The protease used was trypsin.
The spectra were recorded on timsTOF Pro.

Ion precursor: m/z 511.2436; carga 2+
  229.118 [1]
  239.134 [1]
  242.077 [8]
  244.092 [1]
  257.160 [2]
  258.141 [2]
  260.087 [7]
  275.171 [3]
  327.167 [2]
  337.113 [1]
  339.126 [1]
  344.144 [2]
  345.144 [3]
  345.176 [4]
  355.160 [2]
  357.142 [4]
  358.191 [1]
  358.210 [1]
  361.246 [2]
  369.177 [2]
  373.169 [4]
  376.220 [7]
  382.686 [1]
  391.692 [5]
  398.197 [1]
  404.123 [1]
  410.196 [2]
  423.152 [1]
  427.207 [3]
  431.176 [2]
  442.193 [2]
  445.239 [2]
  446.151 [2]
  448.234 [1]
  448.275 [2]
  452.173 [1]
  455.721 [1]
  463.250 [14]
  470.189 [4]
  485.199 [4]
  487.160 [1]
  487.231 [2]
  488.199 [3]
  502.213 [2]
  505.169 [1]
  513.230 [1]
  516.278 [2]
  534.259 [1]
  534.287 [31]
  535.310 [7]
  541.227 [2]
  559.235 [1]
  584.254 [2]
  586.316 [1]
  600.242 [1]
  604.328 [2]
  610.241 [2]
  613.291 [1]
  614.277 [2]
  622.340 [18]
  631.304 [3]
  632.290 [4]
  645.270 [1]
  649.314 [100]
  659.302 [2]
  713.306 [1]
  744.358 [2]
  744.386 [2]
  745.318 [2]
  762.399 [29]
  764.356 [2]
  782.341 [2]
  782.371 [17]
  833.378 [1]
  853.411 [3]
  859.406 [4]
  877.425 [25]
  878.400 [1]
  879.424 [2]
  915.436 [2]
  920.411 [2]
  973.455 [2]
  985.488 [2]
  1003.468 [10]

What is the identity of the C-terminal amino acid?
Lysine, written K.

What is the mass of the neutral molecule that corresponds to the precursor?
First m/z − 1.00728, then × 2: 1020.473 Da.

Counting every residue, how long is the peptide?
A total of 10 residues.

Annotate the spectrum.
275.171 y2+; 376.220 y3+; 463.250 y4+; 534.287 y5+; 649.314 y6+; 762.399 y7+; 877.425 y8+; 260.087 b3+; 373.169 b4+; 488.199 b5+; 559.235 b6+; 257.160 y2-H2O+; 258.141 y2-NH3+; 358.210 y3-H2O+; 445.239 y4-H2O+; 516.278 y5-H2O+; 631.304 y6-H2O+; 632.290 y6-NH3+; 744.386 y7-H2O+; 859.406 y8-H2O+; 242.077 b3-H2O+; 355.160 b4-H2O+; 470.189 b5-H2O+; 541.227 b6-H2O+; 345.176 a4+; 229.118 int. DL; 344.144 int. DLD; 431.176 int. SDLD

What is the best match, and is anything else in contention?
- GSDLDASTQK	confident

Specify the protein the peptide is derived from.
ATP synthase subunit alpha (atpA, B8H5I2), residues 408 to 417.

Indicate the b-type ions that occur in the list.
b3, b4, b5 and b6.

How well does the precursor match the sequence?
Since the calculated m/z is 511.2435, the error works out to +0.3 ppm.